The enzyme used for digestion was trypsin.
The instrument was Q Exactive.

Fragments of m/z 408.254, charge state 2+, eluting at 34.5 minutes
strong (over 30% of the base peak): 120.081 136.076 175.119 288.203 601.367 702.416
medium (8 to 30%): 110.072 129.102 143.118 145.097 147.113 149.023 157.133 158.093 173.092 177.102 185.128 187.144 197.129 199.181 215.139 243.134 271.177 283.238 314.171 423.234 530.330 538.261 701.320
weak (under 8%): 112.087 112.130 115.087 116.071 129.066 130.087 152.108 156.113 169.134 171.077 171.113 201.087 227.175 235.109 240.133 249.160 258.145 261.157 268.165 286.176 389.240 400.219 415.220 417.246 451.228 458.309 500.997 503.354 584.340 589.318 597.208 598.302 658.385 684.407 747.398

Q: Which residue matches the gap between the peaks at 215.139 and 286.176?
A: With a residue mass of 71.037, alanine (A) matches the gap of 71.037.

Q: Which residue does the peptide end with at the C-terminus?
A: Arginine (R).

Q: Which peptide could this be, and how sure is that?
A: ITALEIR [99%]

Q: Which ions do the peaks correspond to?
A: y6 (702.42) | y5 (601.37) | y1 (175.12) | y2 (288.20) | y4 (530.33) | a2 (187.14) | y1-NH3 (158.09) | b2-H2O (197.13) | b2 (215.14) | internal ALE (314.17) | internal TA-CO (145.10) | internal AL (185.13) | internal LE (243.13) | internal TA (173.09) | y2-NH3 (271.18) | internal AL-CO (157.13) | b3-H2O (268.17) | y3 (417.25) | b3 (286.18) | Imm-R-NH3 (112.09) | y6-H2O (684.41) | y3-NH3 (400.22) | internal TALE (415.22) | y5-NH3 (584.34)

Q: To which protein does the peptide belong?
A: Uncharacterized protein (TPE_2219, S6A1I2, Treponema pedis), residues 357 to 363.

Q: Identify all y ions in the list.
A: y1, y2, y3, y4, y5 and y6.

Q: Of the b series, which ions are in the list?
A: b2 and b3.

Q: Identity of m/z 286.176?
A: That's b3 at m/z 286.176, in other words the first 3 residues (ITA), charge 1+.